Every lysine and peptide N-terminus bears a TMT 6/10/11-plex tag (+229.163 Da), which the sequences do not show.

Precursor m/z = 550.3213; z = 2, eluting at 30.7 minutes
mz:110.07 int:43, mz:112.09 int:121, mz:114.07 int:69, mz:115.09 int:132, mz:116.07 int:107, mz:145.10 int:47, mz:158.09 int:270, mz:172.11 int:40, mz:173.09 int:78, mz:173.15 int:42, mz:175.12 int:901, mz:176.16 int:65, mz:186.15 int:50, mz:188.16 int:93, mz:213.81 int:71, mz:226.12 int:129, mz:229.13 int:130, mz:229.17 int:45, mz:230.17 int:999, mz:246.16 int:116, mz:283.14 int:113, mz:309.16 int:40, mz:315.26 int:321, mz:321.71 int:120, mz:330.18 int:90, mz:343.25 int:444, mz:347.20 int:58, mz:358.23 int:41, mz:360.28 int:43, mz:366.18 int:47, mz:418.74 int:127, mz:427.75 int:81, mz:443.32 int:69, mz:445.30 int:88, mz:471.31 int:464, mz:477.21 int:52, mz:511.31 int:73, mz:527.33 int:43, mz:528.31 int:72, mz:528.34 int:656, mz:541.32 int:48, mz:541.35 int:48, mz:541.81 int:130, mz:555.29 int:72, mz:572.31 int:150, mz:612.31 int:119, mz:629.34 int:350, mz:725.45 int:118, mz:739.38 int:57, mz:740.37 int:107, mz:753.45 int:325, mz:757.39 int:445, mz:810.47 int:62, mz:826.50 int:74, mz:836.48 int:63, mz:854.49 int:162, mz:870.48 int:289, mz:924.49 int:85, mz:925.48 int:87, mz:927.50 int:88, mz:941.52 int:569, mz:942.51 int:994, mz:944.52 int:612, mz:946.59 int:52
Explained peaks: [(175.12, "y1+ +R"), (246.16, "y2+ +A"), (572.31, "y6+"), (629.34, "y7+ +G"), (471.31, "b3+ +AAV"), (528.34, "b4+ +G"), (854.49, "b8+"), (158.09, "y1-NH3+"), (229.13, "y2-NH3+"), (555.29, "y6-NH3+"), (612.31, "y7-NH3+"), (836.48, "b8-H2O+"), (443.32, "a3+"), (826.50, "a8+"), (541.32, "p-H2O++"), (541.81, "p-NH3++"), (226.12, "internal GAP"), (112.09, "R-NH3 immonium"), (230.17, "whole tag")]
Best hit: AAVGAPSAAR (fairly confident, 90%)
Monoisotopic mass: 1098.6348 Da
Matched intensity: 43%
Source protein: Latent transforming growth factor beta binding protein 3 (LTBP3, A0A9L0S9L3)
Position in protein: 1127-1136
Protein's organism: Equus caballus
Measured neutral mass: 1098.628 Da

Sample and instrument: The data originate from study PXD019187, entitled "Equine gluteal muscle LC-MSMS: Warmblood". Organism(s): Equus caballus. Experimental condition: strain: Warmblood; material: gluteus medius muscle; mixed groups: myofibrillar myopathy and control horses in one TMT10 set; extract: RIPA buffer protein extract, tryptic peptides. Proteolysis: trypsin. Instrument used: Q Exactive HF.